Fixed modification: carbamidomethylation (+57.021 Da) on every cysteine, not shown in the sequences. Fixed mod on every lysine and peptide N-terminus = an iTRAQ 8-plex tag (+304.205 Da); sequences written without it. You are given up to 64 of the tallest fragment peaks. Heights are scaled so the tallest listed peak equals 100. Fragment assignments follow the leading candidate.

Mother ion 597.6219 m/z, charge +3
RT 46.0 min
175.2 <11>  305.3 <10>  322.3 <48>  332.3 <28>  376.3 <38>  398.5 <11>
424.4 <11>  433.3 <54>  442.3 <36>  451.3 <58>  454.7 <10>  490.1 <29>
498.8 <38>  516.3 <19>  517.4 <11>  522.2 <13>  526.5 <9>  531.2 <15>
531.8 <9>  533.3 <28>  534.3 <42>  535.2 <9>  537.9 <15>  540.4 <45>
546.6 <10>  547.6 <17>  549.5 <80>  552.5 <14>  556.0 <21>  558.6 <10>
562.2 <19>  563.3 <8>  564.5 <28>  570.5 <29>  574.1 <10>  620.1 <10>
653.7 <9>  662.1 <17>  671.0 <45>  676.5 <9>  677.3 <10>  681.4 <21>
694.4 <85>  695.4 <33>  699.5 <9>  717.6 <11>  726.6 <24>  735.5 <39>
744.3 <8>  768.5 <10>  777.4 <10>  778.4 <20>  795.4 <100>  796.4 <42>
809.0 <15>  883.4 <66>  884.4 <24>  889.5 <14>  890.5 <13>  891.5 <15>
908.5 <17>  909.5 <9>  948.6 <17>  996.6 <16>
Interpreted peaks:
  795.4 y6
  694.4 y5
  549.5 b8(2+)
  883.4 b6
  451.3 y3
  433.3 b2
  322.3 y2
  671.0 b10(2+)
  540.4 b8-18(2+)
  796.4 y6 13C
  534.3 b3
  735.5 b11(2+)
  498.8 b7(2+)
  376.3 b1
  442.3 b6(2+)
  695.4 y5 13C
  726.6 b11-18(2+)
  884.4 b6 13C
  556.0 y9(2+)
  681.4 b4
  778.4 y6-17
  516.3 b3-18
  908.5 y7
  662.1 b10-18(2+)
  996.6 b7
  809.0 b12(2+)
  891.5 y7-17
  175.2 y1
  398.5 y6(2+)
  768.5 b5
  677.3 y5-17
  454.7 y7(2+)
  909.5 y7 13C
  535.2 b3 13C
First choice: AGTM[+15.9949]SDLTNEEFR
Estimated probability: 99%
Mods: oxidation on M4
Chemical formula: C67[13C]7H119N20[15N]O28S
Share of listed intensity explained: 72%
Protein match: Similar to human chromosome 8 open reading frame 33 (C7h8orf33, D3ZDG0)
Observed mass: 1789.844 Da

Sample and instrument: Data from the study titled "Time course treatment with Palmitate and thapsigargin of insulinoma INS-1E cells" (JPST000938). The sample material stems from Rattus rattus. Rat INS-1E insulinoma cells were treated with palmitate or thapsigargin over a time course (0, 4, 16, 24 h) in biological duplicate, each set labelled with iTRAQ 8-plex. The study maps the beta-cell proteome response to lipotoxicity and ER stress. The sample: material: INS-1E insulinoma cells; strain: INS-1E. Digestion enzyme: trypsin. Spectra from LTQ Orbitrap Velos, fragmentation method CID. Expect fragment mass errors of up to 0.5 m/z.